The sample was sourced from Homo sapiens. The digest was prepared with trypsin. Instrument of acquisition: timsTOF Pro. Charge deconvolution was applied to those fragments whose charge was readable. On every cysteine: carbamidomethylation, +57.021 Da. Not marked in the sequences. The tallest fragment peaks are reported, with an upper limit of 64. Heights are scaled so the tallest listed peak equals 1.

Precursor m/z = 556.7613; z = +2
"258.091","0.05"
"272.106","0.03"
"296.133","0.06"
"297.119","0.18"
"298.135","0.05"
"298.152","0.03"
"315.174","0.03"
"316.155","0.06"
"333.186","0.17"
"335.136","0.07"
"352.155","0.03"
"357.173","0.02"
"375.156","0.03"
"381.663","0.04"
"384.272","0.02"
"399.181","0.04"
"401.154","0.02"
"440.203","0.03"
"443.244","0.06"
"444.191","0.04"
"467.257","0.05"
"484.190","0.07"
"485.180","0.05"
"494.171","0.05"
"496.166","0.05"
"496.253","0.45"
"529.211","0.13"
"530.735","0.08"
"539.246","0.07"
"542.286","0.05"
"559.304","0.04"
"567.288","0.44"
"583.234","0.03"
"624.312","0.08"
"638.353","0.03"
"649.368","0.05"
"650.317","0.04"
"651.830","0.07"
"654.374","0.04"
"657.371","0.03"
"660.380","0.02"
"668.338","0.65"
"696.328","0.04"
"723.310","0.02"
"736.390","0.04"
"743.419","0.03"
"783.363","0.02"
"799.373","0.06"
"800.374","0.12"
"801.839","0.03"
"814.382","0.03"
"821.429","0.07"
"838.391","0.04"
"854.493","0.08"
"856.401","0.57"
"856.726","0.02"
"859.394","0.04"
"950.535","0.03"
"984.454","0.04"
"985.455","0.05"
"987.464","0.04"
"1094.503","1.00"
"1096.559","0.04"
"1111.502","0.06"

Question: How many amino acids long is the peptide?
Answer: Residues: 10.

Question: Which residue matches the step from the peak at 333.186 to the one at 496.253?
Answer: They sit 163.067 apart, and that matches tyrosine (Y) (residue mass 163.063).

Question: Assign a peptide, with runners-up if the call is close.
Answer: QQGMTAYGTR (confident)

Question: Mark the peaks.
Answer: 333.186 = y3; 496.253 = y4; 567.288 = y5; 668.338 = y6; 799.373 = y7; 856.401 = y8; 984.454 = y9; 315.174 = y3-H2O; 316.155 = y3-NH3; 650.317 = y6-H2O; 838.391 = y8-H2O; 296.133 = b3-H2O; 297.119 = b3-NH3; 529.211 = b5-NH3

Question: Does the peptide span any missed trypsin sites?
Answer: No.